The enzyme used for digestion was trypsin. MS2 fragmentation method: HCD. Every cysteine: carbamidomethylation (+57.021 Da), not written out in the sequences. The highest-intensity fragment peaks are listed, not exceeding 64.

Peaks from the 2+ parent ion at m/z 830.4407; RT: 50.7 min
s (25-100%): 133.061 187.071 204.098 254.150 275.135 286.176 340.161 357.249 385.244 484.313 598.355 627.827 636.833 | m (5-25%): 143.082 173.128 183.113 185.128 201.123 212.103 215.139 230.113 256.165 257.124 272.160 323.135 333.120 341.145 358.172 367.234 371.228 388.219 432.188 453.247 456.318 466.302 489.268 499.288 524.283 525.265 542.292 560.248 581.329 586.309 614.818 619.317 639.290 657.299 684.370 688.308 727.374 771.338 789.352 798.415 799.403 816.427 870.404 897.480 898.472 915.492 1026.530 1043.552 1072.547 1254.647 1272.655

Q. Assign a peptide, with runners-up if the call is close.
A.
  VTALVNW[Dioxidation]VQQTLAAN 90%

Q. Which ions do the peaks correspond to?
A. y1 (133.061), int(AA) (143.082), a2 (173.128), b2-H2O (183.113), int(AL) (185.128), y2-NH3 (187.071), b2 (201.123), y2 (204.098), int(QT-H2O) (212.103), int(TL) (215.139), int(QT) (230.113), b3-H2O (254.150), int(LAA) (256.165), y3-H2O (257.124), b3 (272.160), y3 (275.135), int(TAL) (286.176), int(NW[Dioxidation]) (333.120), int(QQT-H2O) (340.161), a4 (357.249), int(QQT) (358.172), b4-H2O (367.234), b4 (385.244), y4 (388.219), int(VNW[Dioxidation]) (432.188), a5 (456.318), b5-H2O (466.302), b5 (484.313), y5 (489.268), int(NW[Dioxidation]VQ) (560.248), b6-NH3 (581.329), b6 (598.355), y7-H2O (727.374), b7-H2O (798.415), b7-NH3 (799.403), b7 (816.427), b8-H2O (897.480), b8-NH3 (898.472), b8 (915.492), b9-NH3 (1026.530), b9 (1043.552), b11-H2O (1254.647), b11 (1272.655)

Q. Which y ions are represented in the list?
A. y1, y2, y3, y4 and y5.

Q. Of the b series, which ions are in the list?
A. b2, b3, b4, b5, b6, b7, b8, b9 and b11.

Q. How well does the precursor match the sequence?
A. Error +2.4 ppm vs. calculated m/z 830.4387.

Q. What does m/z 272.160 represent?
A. m/z 272.160 = b3; the first 3 residues (VTA), charge 1+.